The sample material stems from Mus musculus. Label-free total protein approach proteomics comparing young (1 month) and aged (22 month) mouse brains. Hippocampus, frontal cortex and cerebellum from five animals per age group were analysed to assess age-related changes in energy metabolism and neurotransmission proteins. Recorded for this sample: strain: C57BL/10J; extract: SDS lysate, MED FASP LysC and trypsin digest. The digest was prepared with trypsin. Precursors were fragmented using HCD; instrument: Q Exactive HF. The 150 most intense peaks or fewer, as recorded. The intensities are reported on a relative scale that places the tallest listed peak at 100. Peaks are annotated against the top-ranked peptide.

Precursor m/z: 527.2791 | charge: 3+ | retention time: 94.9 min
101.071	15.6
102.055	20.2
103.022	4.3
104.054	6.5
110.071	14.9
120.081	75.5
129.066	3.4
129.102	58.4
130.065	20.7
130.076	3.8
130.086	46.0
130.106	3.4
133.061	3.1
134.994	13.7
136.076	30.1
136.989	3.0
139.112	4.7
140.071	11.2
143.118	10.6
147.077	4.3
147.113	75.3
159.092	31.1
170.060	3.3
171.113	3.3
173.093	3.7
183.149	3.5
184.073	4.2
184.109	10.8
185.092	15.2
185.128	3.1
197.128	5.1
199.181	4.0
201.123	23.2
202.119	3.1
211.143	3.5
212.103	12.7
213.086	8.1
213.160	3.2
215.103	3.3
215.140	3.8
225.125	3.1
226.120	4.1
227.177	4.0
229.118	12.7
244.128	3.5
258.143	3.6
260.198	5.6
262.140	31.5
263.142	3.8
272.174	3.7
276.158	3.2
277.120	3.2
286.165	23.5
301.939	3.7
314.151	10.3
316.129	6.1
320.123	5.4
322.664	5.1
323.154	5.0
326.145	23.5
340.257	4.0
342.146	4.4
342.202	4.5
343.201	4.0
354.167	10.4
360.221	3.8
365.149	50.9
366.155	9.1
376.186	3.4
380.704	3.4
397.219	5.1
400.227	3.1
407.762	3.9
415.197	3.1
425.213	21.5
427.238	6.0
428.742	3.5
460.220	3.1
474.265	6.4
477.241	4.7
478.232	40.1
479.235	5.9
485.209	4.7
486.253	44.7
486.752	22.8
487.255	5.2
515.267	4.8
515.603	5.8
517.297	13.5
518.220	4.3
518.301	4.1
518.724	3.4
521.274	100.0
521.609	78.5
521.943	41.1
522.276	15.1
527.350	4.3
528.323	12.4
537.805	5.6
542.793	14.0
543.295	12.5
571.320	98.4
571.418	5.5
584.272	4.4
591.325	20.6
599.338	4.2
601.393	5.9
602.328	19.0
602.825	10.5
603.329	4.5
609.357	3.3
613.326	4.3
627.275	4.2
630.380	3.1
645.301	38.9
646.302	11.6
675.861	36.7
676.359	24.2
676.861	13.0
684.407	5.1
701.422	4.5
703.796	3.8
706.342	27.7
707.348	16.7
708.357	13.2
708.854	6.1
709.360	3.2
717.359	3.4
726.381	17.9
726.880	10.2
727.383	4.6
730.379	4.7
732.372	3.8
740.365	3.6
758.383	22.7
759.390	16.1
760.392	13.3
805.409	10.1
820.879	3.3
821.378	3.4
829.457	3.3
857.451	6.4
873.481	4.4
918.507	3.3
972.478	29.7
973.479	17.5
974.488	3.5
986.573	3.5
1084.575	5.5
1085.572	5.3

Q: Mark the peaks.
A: precursor-H2O+++ (521.274); precursor-H2O+++ 13C (521.609); immonium F (120.081); y1+ (147.113); y1-H2O+ (129.102); y3+ (365.149); y1-NH3+ (130.086); b8-H2O++ (486.253); precursor-H2O+++ 13C2 (521.943); y4+ (478.232); b5-NH3+ (645.301); y11++ (675.861); y2+ (262.140); b8-NH3+ (972.478); y6+ (706.342); y11++ 13C (676.359); int(DI-CO) (201.123); b8-H2O++ 13C (486.752); b6-NH3+ (758.383); y5+ (591.325); immonium E (102.055); y10++ (602.328); y12++ (726.381); b8-NH3+ 13C (973.479); y6+ 13C (707.348); b6-NH3+ 13C (759.390); a1+ (101.071); precursor-H2O+++ 13C3 (522.276); b9-H2O++ (542.793); b6-NH3+ 13C2 (760.392); y6+ 13C2 (708.357); y11++ 13C2 (676.861); b2-H2O+ (212.103); int(DI) (229.118); b9-H2O++ 13C (543.295); b5-NH3+ 13C (646.302); y10++ 13C (602.825); y12++ 13C (726.880); y7+ (805.409); y3+ 13C (366.155); b2-NH3+ (213.086); b7-NH3+ (857.451); y4+ 13C (479.235); y9++ (537.805); b9-H2O+ (1084.575); b9-H2O+ 13C (1085.572); b8-H2O++ 13C2 (487.255); b5-H2O++ (322.664); b5-NH3++ (323.154); y12++ 13C2 (727.383); int(DII) (342.202); y10++ 13C2 (603.329); b10-H2O++ (599.338); int(II-CO) (199.181); int(II) (227.177); y2+ 13C (263.142); y2-H2O+ (244.128); b8-NH3+ 13C2 (974.488); b7-H2O++ (428.742); b12++ (717.359); y8+ (918.507); int(VD) (215.103); int(FE) (277.120); int(LV) (213.160); y6+ 13C3 (709.360); y4-H2O+ (460.220); a2+ (202.119)

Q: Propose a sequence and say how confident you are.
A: {"QTFERLVDIICDK": 0.99}

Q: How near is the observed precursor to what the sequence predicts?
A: Taking 527.2765 as the calculated m/z, the error equals +5.0 ppm.

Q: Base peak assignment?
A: At m/z 521.274: precursor-H2O+++, corresponding to the whole peptide after loss of water.